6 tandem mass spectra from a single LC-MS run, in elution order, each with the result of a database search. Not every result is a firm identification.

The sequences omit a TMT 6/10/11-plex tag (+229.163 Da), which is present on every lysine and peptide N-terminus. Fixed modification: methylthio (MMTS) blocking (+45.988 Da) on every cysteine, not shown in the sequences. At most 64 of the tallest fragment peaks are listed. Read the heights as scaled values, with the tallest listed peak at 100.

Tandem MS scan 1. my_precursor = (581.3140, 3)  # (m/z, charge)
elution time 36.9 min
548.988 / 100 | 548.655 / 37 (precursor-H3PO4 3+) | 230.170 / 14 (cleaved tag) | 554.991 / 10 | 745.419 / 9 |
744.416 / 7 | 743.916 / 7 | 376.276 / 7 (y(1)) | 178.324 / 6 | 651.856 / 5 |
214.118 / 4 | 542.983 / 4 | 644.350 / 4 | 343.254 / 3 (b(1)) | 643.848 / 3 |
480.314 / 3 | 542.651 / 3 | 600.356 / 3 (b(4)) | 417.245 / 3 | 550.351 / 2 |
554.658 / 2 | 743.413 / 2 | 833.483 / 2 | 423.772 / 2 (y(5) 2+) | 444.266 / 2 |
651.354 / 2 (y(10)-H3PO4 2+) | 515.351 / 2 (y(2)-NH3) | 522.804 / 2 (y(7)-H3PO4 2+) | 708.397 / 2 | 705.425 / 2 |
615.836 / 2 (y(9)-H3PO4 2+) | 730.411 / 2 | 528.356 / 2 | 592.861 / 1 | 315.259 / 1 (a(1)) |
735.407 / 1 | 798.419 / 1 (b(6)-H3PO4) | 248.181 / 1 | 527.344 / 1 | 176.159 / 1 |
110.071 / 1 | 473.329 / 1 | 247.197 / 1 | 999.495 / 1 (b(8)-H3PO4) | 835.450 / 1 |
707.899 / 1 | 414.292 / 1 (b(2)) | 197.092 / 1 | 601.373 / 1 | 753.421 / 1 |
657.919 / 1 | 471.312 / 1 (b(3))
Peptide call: LAGES[Phospho]ESNLRK
Chance of being right: 90%
Theoretical neutral mass: 1740.9177 Da | Bond coverage: 6 of 10 | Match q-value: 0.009 | Observed mass: 1740.920 Da

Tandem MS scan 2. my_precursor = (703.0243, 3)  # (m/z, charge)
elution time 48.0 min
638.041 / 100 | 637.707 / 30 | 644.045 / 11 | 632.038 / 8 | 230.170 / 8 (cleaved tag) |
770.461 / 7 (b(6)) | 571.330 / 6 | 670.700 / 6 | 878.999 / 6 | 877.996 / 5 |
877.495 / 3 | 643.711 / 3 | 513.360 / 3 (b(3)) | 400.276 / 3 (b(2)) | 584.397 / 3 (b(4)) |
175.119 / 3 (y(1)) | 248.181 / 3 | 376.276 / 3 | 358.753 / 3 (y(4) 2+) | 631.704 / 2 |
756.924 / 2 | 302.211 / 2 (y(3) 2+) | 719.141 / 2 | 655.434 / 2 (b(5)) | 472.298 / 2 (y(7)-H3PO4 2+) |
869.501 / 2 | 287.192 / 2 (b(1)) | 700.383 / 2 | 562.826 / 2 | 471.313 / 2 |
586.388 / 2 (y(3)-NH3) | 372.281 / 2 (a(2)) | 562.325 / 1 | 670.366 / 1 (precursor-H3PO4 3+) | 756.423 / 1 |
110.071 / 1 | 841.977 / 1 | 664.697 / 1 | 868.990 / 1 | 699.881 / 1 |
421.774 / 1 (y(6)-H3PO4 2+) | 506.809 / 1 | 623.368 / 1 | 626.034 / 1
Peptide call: GILAADES[Phospho]TGS[Phospho]IAKR
Chance of being right: 75%
Alternatives: GILAADES[Phospho]T[Phospho]GSIAKR (prob. 5%); GILAADEST[Phospho]GS[Phospho]IAKR (prob. 5%)
Observed mass: 2106.051 Da

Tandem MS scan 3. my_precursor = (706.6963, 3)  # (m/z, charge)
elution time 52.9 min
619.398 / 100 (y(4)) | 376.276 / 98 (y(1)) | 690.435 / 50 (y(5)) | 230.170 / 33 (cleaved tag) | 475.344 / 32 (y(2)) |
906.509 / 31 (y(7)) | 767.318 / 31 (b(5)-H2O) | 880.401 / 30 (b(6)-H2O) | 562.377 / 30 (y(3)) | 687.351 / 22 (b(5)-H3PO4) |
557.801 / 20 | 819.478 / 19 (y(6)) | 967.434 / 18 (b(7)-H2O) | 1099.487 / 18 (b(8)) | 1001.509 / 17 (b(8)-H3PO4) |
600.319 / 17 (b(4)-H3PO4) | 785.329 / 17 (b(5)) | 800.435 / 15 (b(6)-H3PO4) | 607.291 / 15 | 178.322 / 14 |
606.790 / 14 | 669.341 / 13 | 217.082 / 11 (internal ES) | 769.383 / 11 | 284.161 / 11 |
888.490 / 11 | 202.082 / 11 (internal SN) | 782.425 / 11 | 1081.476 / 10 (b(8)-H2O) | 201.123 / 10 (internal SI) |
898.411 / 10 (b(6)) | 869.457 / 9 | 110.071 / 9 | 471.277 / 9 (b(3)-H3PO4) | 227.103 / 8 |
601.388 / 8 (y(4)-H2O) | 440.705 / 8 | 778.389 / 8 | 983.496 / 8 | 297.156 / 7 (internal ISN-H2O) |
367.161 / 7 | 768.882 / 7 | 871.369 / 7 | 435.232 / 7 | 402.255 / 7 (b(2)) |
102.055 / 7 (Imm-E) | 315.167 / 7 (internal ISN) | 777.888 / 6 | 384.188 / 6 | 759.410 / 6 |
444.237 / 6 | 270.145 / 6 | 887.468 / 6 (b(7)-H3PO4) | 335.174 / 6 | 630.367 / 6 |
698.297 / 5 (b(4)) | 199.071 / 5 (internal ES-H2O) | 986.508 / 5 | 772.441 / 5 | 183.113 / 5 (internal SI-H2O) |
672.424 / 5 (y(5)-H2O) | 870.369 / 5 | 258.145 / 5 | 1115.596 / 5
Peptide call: TAS[Phospho]ESISNLSEAGSVK
Chance of being right: 95%
Theoretical neutral mass: 2117.0659 Da | Bond coverage: 12 of 15 | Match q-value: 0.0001 | Observed mass: 2117.067 Da

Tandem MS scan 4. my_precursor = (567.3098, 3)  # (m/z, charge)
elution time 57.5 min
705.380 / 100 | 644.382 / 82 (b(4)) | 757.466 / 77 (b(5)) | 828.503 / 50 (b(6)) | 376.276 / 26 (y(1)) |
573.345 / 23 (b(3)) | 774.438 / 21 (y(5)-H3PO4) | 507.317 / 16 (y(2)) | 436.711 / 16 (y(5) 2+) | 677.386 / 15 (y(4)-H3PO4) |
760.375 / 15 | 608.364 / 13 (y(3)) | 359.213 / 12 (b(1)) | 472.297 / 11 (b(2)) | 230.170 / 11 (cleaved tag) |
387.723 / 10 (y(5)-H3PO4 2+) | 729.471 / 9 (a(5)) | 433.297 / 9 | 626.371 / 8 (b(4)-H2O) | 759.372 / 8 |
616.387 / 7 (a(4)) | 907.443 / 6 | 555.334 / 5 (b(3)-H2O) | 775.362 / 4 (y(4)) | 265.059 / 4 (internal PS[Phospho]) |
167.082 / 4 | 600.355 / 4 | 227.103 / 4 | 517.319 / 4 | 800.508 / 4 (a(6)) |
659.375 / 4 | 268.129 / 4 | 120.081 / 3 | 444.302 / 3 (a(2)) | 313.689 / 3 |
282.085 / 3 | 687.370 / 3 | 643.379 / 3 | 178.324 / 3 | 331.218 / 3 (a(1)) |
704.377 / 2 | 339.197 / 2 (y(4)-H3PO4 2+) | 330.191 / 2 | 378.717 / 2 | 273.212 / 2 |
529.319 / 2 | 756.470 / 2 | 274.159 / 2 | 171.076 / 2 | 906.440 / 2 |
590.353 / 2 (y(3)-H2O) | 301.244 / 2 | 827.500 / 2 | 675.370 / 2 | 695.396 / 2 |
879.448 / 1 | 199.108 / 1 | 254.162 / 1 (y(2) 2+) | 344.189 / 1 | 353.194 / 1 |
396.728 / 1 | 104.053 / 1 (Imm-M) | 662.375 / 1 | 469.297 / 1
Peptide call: EITALAPS[Phospho]TMK
Chance of being right: 90%
Alternatives: EITALAPST[Phospho]MK (prob. 5%)
Theoretical neutral mass: 1698.9033 Da | Bond coverage: 10 of 10 | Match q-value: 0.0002 | Observed mass: 1698.908 Da

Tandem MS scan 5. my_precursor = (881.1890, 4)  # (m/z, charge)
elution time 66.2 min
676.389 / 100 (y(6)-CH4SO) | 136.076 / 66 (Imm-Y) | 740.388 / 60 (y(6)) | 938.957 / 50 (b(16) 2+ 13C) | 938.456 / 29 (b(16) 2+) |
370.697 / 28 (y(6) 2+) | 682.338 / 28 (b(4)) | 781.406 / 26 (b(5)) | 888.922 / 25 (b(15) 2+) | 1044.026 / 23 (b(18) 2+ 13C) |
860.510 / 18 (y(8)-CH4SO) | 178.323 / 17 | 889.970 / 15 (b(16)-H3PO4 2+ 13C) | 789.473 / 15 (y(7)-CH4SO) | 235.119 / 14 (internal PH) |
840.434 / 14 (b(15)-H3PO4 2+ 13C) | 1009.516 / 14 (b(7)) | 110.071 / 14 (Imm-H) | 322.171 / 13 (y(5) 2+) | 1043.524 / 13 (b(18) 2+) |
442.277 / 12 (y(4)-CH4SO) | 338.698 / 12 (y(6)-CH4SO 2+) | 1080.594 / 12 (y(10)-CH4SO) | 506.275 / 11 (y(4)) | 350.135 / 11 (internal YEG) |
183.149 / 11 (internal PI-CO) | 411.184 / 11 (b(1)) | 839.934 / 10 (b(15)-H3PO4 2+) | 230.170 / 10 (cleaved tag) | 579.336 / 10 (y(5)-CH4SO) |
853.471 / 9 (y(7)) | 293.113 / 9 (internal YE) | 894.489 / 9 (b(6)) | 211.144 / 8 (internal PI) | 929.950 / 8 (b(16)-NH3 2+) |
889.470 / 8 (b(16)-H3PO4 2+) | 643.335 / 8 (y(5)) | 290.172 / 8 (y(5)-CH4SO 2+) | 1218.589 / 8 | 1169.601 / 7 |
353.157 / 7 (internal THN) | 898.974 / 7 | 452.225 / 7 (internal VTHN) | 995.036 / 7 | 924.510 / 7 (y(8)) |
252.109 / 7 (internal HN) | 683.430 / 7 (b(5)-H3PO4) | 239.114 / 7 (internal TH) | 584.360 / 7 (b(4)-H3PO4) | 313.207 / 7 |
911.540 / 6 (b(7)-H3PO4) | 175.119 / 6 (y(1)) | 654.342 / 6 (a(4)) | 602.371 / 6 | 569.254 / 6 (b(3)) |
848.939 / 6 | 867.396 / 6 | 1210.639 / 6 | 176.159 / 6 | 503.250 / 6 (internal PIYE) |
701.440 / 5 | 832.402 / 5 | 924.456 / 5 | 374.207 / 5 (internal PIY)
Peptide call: T[Phospho]TGIVLDSGDGVTHNVPIYEGYALPHAIM[Oxidation]R
Chance of being right: 90%
Alternatives: TT[Phospho]GIVLDSGDGVTHNVPIYEGYALPHAIM[Oxidation]R (prob. 5%)
Theoretical neutral mass: 3520.7265 Da | Bond coverage: 15 of 29 | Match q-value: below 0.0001 | Observed mass: 3520.727 Da

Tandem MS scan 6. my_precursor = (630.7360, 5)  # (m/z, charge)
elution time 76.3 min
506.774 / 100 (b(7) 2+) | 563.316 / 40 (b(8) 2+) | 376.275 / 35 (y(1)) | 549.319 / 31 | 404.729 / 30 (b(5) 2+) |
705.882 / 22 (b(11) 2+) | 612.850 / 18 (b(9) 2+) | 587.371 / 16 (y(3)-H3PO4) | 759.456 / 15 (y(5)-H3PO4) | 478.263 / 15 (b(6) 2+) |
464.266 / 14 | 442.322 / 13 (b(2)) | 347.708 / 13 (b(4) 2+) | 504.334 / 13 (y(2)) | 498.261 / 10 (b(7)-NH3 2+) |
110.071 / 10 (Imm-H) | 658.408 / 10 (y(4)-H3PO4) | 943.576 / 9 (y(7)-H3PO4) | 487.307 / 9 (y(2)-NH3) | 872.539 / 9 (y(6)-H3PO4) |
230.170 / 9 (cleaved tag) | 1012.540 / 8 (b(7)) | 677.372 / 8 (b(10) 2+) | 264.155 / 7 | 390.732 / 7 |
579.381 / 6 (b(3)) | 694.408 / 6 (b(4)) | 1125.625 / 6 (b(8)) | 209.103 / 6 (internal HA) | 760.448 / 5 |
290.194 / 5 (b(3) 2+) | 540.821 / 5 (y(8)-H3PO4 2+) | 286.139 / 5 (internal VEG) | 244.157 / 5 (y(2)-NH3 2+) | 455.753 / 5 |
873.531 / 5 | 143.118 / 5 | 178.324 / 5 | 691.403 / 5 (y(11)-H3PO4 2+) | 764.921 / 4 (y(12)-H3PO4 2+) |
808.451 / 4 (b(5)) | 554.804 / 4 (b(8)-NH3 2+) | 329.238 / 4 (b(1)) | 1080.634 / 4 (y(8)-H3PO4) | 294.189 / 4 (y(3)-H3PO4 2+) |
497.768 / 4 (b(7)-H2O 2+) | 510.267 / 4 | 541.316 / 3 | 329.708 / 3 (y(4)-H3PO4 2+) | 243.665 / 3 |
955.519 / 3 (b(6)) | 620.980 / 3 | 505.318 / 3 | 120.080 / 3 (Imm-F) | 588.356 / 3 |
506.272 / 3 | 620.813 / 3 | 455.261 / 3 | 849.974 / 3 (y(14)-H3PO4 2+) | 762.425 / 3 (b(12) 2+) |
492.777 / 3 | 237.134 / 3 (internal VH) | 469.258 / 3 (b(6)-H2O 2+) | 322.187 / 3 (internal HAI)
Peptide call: VIHDNFGIVEGLM[Oxidation]TTVHAITAT[Phospho]QK
Chance of being right: 98%
Theoretical neutral mass: 3148.6398 Da | Bond coverage: 14 of 23 | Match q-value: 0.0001 | Observed mass: 3148.644 Da

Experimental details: The biological source of the sample is Mus musculus. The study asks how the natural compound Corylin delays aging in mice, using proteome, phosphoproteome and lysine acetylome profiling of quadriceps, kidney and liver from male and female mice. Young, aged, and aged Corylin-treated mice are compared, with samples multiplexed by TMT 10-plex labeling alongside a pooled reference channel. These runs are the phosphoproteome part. The sample: strain: C57BL/6J; material: quadriceps muscle; extract: TiO2 phosphopeptide enrichment (acetyl-lysine flow-through); sex: male; mixed groups: young, aged, aged + Corylin, pooled reference. Protease: trypsin. MS used: Orbitrap Fusion Lumos.